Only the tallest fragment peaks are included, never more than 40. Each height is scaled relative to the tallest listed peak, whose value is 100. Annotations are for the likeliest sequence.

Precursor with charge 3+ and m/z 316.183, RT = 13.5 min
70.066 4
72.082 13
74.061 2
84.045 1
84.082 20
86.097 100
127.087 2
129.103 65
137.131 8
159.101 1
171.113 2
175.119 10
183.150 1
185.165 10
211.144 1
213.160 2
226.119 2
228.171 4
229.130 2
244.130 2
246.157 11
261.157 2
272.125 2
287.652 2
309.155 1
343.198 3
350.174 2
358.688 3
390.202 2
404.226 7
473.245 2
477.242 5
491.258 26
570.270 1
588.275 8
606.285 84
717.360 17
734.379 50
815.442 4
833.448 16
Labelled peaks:
175.119 → y1 +R
246.157 → y2 +A
159.101 → y3^2 +A
404.226 → y4 +S
491.258 → y5 +S
606.285 → y6 +D
734.379 → y7 +K
833.448 → y8 +V
213.160 → b2 +IV
229.130 → y2-17
473.245 → y5-18
588.275 → y6-18
717.360 → y7-17
358.688 → y7-18^2
815.442 → y8-18
185.165 → a2
228.171 → internal VK
244.130 → internal KD
343.198 → internal VKD
72.082 → imm. V
84.082 → imm. K-17
86.097 → imm. L/I
Best candidate: IVKDSSAAR (prob. 0.99)
PTMs: none
Molecular formula: C39H71N13O14
Monoisotopic mass: 945.5243 Da
Share of listed intensity explained: 79%
Bonds covered: 8 of 8
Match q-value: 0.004
Protein match: Syntenin-1 (SDCBP, O00560)
Protein positions: 221-229
Protein's organism: Homo sapiens
Neutral mass: 945.527 Da

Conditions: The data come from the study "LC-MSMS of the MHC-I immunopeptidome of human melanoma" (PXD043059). Taxon: Homo sapiens. Sample conditions: extract: MHC class I immunoprecipitated peptides. Protease digestion: not performed. The mass spectrometer was orbitrap.